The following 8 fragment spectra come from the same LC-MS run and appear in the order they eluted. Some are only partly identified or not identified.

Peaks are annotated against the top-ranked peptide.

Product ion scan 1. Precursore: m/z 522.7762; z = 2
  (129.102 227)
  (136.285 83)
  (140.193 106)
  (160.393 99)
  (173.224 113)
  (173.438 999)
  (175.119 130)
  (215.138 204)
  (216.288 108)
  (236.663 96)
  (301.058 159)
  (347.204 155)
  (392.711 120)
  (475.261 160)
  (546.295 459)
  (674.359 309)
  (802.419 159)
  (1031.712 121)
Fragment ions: 175.119: y1 | 347.204: y3 | 475.261: y4 | 546.295: y5 | 674.359: y6 | 802.419: y7 | 392.711: y7-H2O²⁺ | 215.138: a2
Suggested sequence: ELQQAQTAR
Confidence in the match: 99%
Next best: none
Molecular formula: C42H73N15O16 | Theoretical neutral mass: 1043.5360 Da | From protein: PIH1 domain-containing protein 1 (Pih1d1, Q9CQJ2)

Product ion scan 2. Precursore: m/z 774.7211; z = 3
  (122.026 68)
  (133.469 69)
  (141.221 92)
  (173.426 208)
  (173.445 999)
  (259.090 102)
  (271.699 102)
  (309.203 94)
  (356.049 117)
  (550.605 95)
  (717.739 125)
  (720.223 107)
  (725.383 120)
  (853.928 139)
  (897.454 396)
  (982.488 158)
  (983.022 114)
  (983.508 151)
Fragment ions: 725.383: y14²⁺ | 853.928: y17²⁺ | 897.454: y18²⁺ | 982.488: y20²⁺ | 259.090: b2
Suggested sequence: EEVGISGAEHPSLSGSAGVPERR selected as M+1
Confidence in the match: 60%
Next best: another sequence or form (confidence 40%)

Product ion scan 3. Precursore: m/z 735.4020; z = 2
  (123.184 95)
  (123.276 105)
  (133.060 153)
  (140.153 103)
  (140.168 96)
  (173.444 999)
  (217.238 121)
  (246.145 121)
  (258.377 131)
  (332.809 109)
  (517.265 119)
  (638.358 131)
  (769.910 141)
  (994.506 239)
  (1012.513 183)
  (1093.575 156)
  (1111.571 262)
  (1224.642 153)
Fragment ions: 133.060: y1 | 246.145: y2 | 638.358: b6 | 1012.513: b10 | 1111.571: b11 | 1224.642: b12 | 994.506: b10-H2O | 1093.575: b11-H2O
Suggested sequence: IANKPNADTSVLLN
Confidence in the match: 90%
Next best: none
Molecular formula: C63H108N18O22 | Theoretical neutral mass: 1468.7886 Da | From protein: Tudor domain-containing protein 6 (Tdrd6, F2Z429)

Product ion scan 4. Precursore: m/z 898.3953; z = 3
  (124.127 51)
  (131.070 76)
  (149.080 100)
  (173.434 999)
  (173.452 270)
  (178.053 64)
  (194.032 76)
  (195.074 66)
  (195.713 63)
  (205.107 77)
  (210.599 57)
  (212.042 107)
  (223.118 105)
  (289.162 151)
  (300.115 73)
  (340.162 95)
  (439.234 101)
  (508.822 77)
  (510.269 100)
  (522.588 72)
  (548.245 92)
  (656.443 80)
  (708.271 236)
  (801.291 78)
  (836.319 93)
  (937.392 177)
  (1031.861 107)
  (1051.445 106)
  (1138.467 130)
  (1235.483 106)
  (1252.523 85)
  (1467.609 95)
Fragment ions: 289.162: y2 | 548.245: y5 | 708.271: y6 | 836.319: y7 | 937.392: y8 | 1138.467: y10 | 1467.609: y13 | 340.162: b3 | 439.234: b4 | 510.269: b5 | 1235.483: y11-NH3 | 195.074: b2-NH3
Suggested sequence: NPQVASTWNEVNTNSNTQC(cam)GSN(deam)NR
Confidence in the match: 85%
Next best: another sequence or form (confidence 15%)
Molecular formula: C106H165N37O44S | Theoretical neutral mass: 2692.1532 Da | From protein: Pericentriolar material 1 protein (Pcm1, Q9R0L6)

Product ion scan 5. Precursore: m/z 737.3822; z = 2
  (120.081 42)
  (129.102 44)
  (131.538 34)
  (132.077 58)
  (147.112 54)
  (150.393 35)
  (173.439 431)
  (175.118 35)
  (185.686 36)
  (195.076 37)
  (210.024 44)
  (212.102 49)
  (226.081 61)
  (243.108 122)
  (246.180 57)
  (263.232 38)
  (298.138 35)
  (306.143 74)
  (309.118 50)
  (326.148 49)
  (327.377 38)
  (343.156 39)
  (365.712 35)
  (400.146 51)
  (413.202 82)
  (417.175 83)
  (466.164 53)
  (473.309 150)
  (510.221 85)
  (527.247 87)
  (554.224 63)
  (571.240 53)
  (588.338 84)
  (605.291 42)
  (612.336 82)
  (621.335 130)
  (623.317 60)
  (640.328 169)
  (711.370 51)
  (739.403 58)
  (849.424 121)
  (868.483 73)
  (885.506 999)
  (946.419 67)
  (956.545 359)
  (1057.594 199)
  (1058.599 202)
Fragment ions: 147.112: y1 | 246.180: y2 | 473.309: y4 | 588.338: y5 | 885.506: y8 | 956.545: y9 | 1057.594: y10 | 417.175: b4 | 129.102: y1-H2O | 868.483: y8-NH3 | 400.146: b4-NH3 | 243.108: int(NQ) | 413.202: int(PSLN(deam)) | 527.247: int(PSLN(deam)N) | 640.328: int(PSLN(deam)NI) | 1058.599: y10 13C
Suggested sequence: SSNQTAPSLN(deam)NIVK
Confidence in the match: 95%
Next best: none
Molecular formula: C61H104N18O24 | Theoretical neutral mass: 1472.7471 Da | From protein: Centrosomal protein of 131 kDa (Cep131, Q62036)

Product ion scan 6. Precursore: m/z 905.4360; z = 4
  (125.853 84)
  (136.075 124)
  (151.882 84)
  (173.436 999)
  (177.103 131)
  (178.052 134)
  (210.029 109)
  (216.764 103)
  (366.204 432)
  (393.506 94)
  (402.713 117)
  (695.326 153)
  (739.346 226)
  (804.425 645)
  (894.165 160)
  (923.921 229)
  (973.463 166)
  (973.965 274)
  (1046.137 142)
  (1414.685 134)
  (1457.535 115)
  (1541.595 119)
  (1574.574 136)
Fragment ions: 804.425: y7 | 402.713: y7²⁺ | 695.326: b14²⁺ | 923.921: b19²⁺ | 973.463: b20²⁺ | 136.075: immonium Y | 973.965: b20²⁺ 13C
Suggested sequence: DHGPRPPSVSSSNASPSEGVPLTGSYSYPPQSFTK selected as M+1
Confidence in the match: 60%
Next best: another sequence or form (confidence 40%)

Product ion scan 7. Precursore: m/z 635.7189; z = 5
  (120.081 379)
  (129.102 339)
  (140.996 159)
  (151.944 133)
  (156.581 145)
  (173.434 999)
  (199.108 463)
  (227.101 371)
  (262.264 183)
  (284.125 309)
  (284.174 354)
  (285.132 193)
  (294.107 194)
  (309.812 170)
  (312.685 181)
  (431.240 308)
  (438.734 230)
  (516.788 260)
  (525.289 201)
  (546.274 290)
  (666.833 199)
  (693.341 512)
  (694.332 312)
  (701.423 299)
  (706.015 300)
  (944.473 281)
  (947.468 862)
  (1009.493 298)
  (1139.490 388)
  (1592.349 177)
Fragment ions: 284.174: y2 | 431.240: y3 | 546.274: y4 | 693.341: y5 | 1139.490: y10 | 944.473: y17²⁺ | 947.468: b9 | 129.102: y1-H2O | 284.125: int(PEG) | 120.081: immonium F
Suggested sequence: LKTEGSTTEIPEGLQLHTVGC(cam)GTAFDFHK selected as M+1
Confidence in the match: 90%
Next best: none
Molecular formula: C139H217N37O46S | Theoretical neutral mass: 3172.5499 Da | From protein: Dynein axonemal intermediate chain 1 (Dnai1, Q8C0M8)

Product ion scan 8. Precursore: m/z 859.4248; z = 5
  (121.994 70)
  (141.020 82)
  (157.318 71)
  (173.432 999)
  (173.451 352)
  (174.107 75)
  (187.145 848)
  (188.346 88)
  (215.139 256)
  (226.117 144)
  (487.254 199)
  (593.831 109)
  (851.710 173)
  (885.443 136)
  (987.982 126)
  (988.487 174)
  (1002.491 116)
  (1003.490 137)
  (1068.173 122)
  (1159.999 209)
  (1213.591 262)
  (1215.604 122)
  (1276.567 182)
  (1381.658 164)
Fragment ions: 487.254: y4 | 1002.491: y9 | 1213.591: y11 | 1276.567: y23²⁺ | 215.139: b2 | 988.487: b27³⁺ | 1381.658: y13-H2O | 187.145: a2 | 226.117: int(PQ) | 1003.490: y9 13C
Suggested sequence: TLEPSQVSLHPQVLPLPHSSSEC(cam)DRPADPNPMLSSPQDK selected as M+2
Confidence in the match: 60%
Next best: another sequence or form (confidence 40%)

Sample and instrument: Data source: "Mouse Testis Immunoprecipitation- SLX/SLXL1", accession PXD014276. The biological material was derived from Mus musculus. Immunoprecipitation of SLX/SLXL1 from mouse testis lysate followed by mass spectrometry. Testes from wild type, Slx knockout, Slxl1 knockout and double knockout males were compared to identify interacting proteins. Recorded for this sample: material: testis lysate; treatment: SLX/SLXL1 antibody immunoprecipitation. enzyme=trypsin. Ion dissociation was performed by HCD.